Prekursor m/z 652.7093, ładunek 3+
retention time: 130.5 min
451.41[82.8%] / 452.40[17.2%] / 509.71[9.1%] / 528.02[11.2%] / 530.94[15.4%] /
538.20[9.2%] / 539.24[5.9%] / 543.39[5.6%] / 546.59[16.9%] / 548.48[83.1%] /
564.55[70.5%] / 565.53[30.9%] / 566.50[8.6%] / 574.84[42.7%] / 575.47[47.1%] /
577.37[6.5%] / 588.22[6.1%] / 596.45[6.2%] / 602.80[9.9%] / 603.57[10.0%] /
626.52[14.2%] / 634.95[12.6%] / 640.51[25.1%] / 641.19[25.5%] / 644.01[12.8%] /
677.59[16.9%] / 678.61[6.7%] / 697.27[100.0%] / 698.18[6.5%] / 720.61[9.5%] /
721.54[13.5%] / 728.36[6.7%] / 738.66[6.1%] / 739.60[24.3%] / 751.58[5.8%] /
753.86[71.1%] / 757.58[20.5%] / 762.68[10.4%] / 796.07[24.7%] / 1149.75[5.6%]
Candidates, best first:
1. [TMTpro]-TWLEEQGMILK[TMTpro] (0.90)
Molecular formula: C77[13C]14H148N16[15N]4O24S; Precursor error: +0.7 ppm; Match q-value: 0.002; Observed mass: 1955.106 Da; Stretches of unproven order: T1-L3, E4-Q6
Marked peaks: 451.41 (y1), 564.55 (y2), 677.59 (y3), 626.52 (y8++), 546.59 (b6++), 574.84 (b7++), 640.51 (b8++), 697.27 (b9++), 753.86 (b10++), 452.40 (y1 isotope), 565.53 (y2 isotope), 678.61 (y3 isotope)

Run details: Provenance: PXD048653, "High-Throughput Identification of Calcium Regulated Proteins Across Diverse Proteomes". The analysed material came from Homo sapiens. The protein sample was treated with trypsin for digestion. MS2 spectra: CID, acquired on Orbitrap Eclipse. Expect fragment mass errors of up to 0.5 m/z.